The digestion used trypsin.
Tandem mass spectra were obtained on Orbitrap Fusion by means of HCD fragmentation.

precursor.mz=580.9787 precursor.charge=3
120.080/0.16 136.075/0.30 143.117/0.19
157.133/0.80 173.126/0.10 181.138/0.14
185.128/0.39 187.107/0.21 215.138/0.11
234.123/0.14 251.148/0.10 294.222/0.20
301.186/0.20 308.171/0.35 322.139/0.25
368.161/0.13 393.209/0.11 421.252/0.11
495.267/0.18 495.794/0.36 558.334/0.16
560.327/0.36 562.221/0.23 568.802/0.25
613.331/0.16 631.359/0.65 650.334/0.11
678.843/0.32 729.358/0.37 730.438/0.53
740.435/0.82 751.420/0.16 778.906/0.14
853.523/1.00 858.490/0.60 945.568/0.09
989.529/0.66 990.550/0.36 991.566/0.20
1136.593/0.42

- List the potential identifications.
  ALVTGYFMQVAHLER(+6)
Conf.: 99%

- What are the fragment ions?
  immonium F = 120.080, immonium Y = 136.075, a2 = 157.133, y1 = 181.138, b2 = 185.128, int(HL) = 251.148, int(VAH) = 308.171, int(TGY) = 322.139, int(GYF) = 368.161, int(VAHL) = 421.252, y8^2 = 495.267, y4 = 560.327, y9^2 = 568.802, y5 = 631.359, y10^2 = 650.334, y11^2 = 678.843, y12^2 = 729.358, y6 = 730.438, y13^2 = 778.906, y7 = 858.490, y8 = 989.529, y9 = 1136.593

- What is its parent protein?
  ATP-dependent RNA helicase DHX15 (DHX15, O43143), residues 692 to 706.

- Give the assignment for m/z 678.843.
  The peak at m/z 678.843 is the ion y11^2, which here means the last 11 residues (GYFMQVAHLER), charge 2+.

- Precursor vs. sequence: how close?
  The computed m/z is 580.9781; the error is therefore +1.1 ppm.

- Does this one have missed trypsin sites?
  There are none.